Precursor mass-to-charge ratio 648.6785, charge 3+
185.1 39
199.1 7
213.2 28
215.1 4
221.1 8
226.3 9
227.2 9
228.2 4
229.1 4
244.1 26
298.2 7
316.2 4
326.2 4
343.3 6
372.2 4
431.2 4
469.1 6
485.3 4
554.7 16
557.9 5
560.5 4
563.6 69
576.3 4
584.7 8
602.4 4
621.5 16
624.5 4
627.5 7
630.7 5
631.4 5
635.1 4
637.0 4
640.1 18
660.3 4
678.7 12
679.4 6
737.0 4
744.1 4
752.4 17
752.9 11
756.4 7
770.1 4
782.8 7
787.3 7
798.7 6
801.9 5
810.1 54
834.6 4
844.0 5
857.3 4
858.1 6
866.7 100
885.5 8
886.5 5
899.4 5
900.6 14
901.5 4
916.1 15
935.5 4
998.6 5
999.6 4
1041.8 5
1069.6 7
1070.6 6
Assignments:
244.1,y2
372.2,y3
621.5,y11^2
678.7,y12^2
752.4,y13^2
810.1,y14^2
866.7,y15^2
916.1,y16^2
213.2,b2
326.2,b3
226.3,y2-H2O
227.2,y2-NH3
885.5,b8-H2O
185.1,a2
298.2,a3
886.5,b8-H2O isotope
Interpretation: IVIDFDSINSRPSQKPQ (confidence 0.99)
PTMs: none
Calculated mass: 1943.0112 Da
Precursor error: +1.2 ppm
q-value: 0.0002
Protein match: Deoxycytidylate deaminase (Dctd, Q8K2D6)
Neutral mass: 1943.014 Da
Residues the ladder does not order: S7-Q14, P16-Q17

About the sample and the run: The sample derives from Mus musculus. The sample: material: oncogene-expressing (E1A, HRas G12V) mouse embryonic fibroblasts; genotype: control shRNA (Renilla); medium: DMEM with 10% FBS. Protease for the digest: trypsin. MS/MS on Orbitrap Eclipse, fragmentation by HCD. MS2 resolution: low (0.5 m/z tolerance).